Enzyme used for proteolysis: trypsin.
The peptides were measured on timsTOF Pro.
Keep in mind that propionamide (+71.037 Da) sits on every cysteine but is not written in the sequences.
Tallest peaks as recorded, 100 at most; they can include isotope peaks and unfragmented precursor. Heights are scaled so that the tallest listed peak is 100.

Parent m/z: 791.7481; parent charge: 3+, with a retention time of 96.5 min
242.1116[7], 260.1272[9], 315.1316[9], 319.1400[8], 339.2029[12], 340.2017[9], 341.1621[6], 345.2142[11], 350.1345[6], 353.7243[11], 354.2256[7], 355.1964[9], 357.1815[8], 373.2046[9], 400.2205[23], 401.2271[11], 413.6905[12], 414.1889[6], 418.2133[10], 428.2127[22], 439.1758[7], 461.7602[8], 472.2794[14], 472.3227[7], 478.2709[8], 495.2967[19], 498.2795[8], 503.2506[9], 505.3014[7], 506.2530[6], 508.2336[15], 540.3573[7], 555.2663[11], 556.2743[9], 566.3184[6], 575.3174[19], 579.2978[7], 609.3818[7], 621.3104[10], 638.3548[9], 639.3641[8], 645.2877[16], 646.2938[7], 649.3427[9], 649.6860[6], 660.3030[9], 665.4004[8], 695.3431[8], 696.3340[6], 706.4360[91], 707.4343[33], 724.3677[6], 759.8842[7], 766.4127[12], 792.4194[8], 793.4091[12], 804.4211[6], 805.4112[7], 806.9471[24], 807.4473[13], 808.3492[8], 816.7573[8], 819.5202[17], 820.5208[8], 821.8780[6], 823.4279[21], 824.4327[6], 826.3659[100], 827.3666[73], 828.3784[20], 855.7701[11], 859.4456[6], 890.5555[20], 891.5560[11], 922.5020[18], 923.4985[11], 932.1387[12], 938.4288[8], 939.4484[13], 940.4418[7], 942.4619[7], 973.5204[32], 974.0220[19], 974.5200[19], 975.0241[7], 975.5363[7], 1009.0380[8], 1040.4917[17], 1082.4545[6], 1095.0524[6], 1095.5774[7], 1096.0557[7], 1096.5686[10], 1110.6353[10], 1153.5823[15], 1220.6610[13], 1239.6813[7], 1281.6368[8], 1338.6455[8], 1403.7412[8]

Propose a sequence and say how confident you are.
  IAGDAPLQGVLGGALTIPCHVHY: 0.99

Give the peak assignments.
int AGDA	315.1316
y2	319.1400
int PLQ	339.2029
b4	357.1815
a5	400.2205
a5 iso1	401.2271
y6^2	413.6905
y6^2 iso1	414.1889
y3	418.2133
b5	428.2127
int PCHV	508.2336
y4	555.2663
b7	638.3548
int PCHVH	645.2877
int PCHVH iso1	646.2938
b8	766.4127
y15^2	804.4211
b9-H2O	805.4112
b9	823.4279
b9 iso1	824.4327
y6	826.3659
y6 iso1	827.3666
y16-H2O^2	859.4456
b10	922.5020
b10 iso1	923.4985
y7	939.4484
y18^2	973.5204
y18^2 iso1	974.0220
y18^2 iso2	974.5200
y18^2 iso3	975.0241
y19^2	1009.0380
y8	1040.4917
y21^2	1095.0524
y9	1153.5823
b14	1220.6610
y11	1281.6368
y12	1338.6455

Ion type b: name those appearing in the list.
b4, b5, b7, b8, b9, b10 and b14.

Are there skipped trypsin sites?
None.

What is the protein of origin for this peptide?
Brevican core protein (BCAN, Q96GW7), residues 39 to 61.